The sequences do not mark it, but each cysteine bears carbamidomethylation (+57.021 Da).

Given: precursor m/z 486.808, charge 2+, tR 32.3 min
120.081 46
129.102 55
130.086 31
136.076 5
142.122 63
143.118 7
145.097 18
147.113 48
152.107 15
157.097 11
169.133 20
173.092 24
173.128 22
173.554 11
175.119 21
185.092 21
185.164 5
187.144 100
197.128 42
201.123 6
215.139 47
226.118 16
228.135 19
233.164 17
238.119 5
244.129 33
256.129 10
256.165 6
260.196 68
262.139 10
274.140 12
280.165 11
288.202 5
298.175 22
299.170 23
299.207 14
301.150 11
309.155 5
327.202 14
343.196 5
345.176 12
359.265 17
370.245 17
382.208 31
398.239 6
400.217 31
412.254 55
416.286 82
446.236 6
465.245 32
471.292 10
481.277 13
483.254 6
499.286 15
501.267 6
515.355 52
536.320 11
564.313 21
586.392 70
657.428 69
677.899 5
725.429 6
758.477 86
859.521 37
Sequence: ITTAAVGVLK
Reliability: 99%
Alternative assignments: nothing close
Modified residues: none; Share of listed intensity explained: 63%; Backbone bonds with an ion: 9 of 9; Observed mass: 971.601 Da; Order not fixed by the main ion series: none
Peak assignments: 147.113 y1+ | 260.196 y2+ | 359.265 y3+ | 416.286 y4+ | 515.355 y5+ | 586.392 y6+ | 657.428 y7+ | 758.477 y8+ | 859.521 y9+ | 215.139 b2+ | 129.102 y1-H2O+ | 130.086 y1-NH3+ | 197.128 b2-H2O+ | 298.175 b3-H2O+ | 187.144 a2+ | 145.097 int TA-CO | 157.097 int VG | 173.092 int TA | 226.118 int TAA-H2O | 228.135 int AVG | 244.129 int TAA | 256.129 int TTA-H2O | 256.165 int VGV | 274.140 int TTA | 299.170 int AAVG | 327.202 int AVGV | 343.196 int TAAV | 345.176 int TTAA

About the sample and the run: Proteins were cut into peptides with trypsin. Measurements were performed with Orbitrap Fusion as the instrument.